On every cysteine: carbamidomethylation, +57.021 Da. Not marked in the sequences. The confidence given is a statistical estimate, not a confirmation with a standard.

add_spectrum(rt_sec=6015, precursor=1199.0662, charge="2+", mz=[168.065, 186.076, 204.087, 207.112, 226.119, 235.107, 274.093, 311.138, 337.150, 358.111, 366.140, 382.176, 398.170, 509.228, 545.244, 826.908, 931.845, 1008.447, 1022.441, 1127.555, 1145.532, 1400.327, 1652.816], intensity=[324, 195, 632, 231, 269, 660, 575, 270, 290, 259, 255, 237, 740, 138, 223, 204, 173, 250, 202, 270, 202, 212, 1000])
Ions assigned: y14 = 1652.816, y14++ = 826.908, b2 = 235.107, b3 = 398.170, b4 = 545.244, a2 = 207.112, internal YFA = 382.176
Likeliest peptide: AYYFAEPQSVDFEDKVFVDK
Conf.: uncertain

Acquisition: Source organism: Salmo salar. Plasma diluted to 40 µg protein, in-solution trypsin digestion, ZipTip C18 cleanup; nanoLC on 50 cm Acclaim PepMap C18 coupled to Q Exactive, DDA top-10 HCD, label-free MS1 quantification with MaxQuant. Digestion of the proteins employed trypsin. Source instrument: Q Exactive.